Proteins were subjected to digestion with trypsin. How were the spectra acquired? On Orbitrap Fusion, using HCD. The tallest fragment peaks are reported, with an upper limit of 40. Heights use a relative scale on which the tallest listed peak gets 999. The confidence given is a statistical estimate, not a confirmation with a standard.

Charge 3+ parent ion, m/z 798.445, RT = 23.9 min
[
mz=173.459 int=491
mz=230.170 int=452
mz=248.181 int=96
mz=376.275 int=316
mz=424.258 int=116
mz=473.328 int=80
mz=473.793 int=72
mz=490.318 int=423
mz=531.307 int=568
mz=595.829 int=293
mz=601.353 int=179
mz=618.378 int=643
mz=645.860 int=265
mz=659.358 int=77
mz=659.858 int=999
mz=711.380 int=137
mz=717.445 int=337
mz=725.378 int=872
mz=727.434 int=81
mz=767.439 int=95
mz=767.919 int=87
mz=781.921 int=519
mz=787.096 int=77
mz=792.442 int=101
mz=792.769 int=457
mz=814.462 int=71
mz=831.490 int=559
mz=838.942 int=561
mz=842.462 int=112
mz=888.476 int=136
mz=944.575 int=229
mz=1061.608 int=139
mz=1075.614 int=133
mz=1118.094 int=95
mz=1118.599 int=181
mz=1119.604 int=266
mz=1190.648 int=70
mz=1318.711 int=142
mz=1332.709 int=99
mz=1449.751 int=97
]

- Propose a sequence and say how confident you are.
  (tmt)-MK(tmt)EVDEQMLNVQNK(tmt) [99%]

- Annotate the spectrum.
  376.275 is y1+; 490.318 is y2+; 618.378 is y3+; 717.445 is y4+; 831.490 is y5+; 944.575 is y6+; 1075.614 is y7+; 1332.709 is y9+; 424.258 is b3++; 473.793 is b4++; 1061.608 is b5+; 531.307 is b5++; 1190.648 is b6+; 595.829 is b6++; 1318.711 is b7+; 659.858 is b7++; 1449.751 is b8+; 725.378 is b8++; 781.921 is b9++; 838.942 is b10++; 888.476 is b11++; 601.353 is y3-NH3+; 814.462 is y5-NH3+; 792.442 is prec-H2O+++; 792.769 is prec-NH3+++; 230.170 is intact tag

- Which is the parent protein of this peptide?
  Tubulin beta-4B chain (TUBB4B, P68371), residues 323 to 336; the same sequence is also encoded elsewhere (other genes: 3).

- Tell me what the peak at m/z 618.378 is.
  The identity of the m/z 618.378 peak is y3+: the last 3 residues (QNK), charge 1+.

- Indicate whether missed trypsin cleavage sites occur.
  Yes, 1: after K2.